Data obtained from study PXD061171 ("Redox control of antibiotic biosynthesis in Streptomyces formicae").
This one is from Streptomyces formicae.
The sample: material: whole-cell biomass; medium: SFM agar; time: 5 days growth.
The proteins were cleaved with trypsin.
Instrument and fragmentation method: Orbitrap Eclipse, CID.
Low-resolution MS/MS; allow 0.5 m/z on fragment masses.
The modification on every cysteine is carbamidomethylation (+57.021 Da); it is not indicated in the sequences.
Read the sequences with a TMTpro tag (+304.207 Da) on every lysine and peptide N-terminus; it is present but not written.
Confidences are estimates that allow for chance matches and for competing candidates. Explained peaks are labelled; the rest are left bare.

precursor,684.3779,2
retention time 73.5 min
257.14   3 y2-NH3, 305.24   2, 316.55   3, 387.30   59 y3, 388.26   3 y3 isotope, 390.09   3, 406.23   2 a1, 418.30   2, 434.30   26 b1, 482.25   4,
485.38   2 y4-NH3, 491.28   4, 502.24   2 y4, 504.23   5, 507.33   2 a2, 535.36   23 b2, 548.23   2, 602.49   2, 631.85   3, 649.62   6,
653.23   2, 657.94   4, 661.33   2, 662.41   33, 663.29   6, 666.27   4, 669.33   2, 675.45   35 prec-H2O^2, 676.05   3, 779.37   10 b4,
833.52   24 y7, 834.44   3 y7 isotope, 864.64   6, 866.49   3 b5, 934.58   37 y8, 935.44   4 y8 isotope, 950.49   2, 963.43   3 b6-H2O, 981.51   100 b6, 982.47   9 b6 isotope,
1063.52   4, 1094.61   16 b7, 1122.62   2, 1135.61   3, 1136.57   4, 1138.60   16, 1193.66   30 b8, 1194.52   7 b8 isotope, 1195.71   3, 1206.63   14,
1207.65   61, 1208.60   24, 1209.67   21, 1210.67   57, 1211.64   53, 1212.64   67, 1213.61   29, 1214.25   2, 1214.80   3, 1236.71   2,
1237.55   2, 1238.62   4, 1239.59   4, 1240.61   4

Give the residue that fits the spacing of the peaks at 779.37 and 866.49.
A difference of 87.12 is observed; it matches serine (S), residue mass 87.03.

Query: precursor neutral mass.
From (m/z − 1.00728) × 2 we get 1366.741 Da.

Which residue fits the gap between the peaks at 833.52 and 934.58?
The interval measures 101.06 and matches threonine (T), residue mass 101.05.

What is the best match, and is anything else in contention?
ETPFSDIVR
How sure: 99%
Next best: none found

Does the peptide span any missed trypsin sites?
No missed cleavages.